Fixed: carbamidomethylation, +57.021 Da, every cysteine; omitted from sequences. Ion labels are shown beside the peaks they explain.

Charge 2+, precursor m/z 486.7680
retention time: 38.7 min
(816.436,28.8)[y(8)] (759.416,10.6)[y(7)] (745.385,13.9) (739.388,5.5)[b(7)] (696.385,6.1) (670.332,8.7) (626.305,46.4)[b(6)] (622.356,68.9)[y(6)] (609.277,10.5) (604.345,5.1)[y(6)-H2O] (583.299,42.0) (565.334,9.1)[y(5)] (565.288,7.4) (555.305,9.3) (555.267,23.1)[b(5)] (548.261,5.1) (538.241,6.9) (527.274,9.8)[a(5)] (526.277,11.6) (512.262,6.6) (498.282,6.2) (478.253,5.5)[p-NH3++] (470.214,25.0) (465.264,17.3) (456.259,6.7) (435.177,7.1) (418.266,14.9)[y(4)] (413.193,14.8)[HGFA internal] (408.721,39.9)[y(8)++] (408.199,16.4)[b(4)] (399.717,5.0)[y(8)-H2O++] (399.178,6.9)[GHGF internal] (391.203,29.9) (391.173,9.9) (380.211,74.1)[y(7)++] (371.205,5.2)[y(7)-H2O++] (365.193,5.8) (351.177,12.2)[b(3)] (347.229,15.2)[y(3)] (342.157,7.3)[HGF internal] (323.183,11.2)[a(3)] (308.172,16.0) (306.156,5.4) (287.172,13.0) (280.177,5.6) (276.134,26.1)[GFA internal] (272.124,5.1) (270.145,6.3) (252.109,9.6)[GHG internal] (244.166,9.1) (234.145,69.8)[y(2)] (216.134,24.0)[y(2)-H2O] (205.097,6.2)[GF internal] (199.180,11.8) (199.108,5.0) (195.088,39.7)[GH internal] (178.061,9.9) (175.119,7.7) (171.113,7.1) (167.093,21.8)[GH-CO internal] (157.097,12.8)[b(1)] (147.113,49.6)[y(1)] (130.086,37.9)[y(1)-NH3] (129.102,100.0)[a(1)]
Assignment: (carb)-IGHGFALSK (99%)
Calculated mass: 971.5189 Da; Precursor mass error: +2.7 ppm; Matched intensity: 71%; Bond coverage: 8 of 8; Protein match: Adenosine deaminase 2 (ADA2, Q9NZK5); Residues: 382-390; Species: Homo sapiens; Order not shown by the fragments: none

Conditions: Sample: Homo sapiens. Sample conditions: clinical group: histologically normal; time: adult; material: monocytes; extract: basic reversed-phase peptide fractionation; method: basic reversed-phase fractionation, LTQ Orbitrap Elite; fraction: 25. The digest was prepared with trypsin. Fragmented using HCD.